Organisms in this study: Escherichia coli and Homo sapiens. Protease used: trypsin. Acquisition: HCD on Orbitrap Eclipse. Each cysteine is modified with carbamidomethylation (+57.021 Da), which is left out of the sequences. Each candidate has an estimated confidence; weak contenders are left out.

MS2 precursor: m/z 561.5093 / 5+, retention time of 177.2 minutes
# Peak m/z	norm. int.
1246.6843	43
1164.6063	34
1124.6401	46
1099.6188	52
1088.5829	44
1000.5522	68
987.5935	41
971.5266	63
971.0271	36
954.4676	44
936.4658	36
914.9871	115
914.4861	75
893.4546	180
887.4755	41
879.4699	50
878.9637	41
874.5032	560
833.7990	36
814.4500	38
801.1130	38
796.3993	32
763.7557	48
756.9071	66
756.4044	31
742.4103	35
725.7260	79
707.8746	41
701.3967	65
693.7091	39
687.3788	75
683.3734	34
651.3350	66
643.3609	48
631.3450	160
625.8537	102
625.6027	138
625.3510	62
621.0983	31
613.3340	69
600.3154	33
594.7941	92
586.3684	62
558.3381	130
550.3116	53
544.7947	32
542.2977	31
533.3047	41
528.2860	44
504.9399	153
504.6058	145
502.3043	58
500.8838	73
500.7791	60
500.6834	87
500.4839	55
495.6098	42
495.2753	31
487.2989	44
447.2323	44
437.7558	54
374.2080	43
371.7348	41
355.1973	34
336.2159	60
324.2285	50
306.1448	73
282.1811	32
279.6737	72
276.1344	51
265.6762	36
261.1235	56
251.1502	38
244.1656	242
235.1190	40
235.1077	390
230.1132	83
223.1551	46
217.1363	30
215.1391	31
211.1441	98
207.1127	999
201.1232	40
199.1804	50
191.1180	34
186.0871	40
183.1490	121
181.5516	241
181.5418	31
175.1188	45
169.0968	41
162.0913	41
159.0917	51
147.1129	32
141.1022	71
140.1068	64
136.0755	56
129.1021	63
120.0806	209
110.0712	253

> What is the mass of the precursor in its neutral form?
Multiplying (m/z − 1.00728) by 5 gives a neutral mass of 2802.510 Da.

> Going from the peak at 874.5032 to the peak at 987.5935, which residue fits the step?
A difference of 113.0903 is observed; it matches leucine or isoleucine (L/I), residue mass 113.0841.

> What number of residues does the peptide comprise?
A total of 24 residues.

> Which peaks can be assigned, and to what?
147.1129 (y(1)); 244.1656 (y(2)); 874.5032 (y(7)); 437.7558 (y(7)++); 987.5935 (y(8)); 1124.6401 (y(9)); 814.4500 (y(13)++); 878.9637 (y(14)++); 914.4861 (y(15)++); 971.0271 (y(16)++); 725.7260 (y(18)+++); 801.1130 (y(20)+++); 500.4839 (y(21)^5); 235.1077 (b(2)); 306.1448 (b(3)); 129.1021 (y(1)-H2O); 355.1973 (y(3)-H2O); 207.1127 (a(2)); 141.1022 (internal AP-CO); 169.0968 (internal AP); 183.1490 (internal PI-CO); 211.1441 (internal PI); 223.1551 (internal HL-CO); 235.1190 (internal PH); 251.1502 (internal HL); 261.1235 (internal PY); 276.1344 (internal FQ); 282.1811 (internal API); 324.2285 (internal PIL); 374.2080 (internal IPY); 502.3043 (internal PYIK); 558.3381 (internal PILPH); 631.3450 (internal PYIKE); 110.0712 (immonium H); 120.0806 (immonium F); 136.0755 (immonium Y); 500.6834 (y(21)^5 iso1); 500.8838 (y(21)^5 iso2); 879.4699 (y(14)++ iso1); 914.9871 (y(15)++ iso1); 971.5266 (y(16)++ iso1)

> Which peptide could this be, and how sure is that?
* SFAPILPHLAEEVFQHIPYIKEPK - 0.99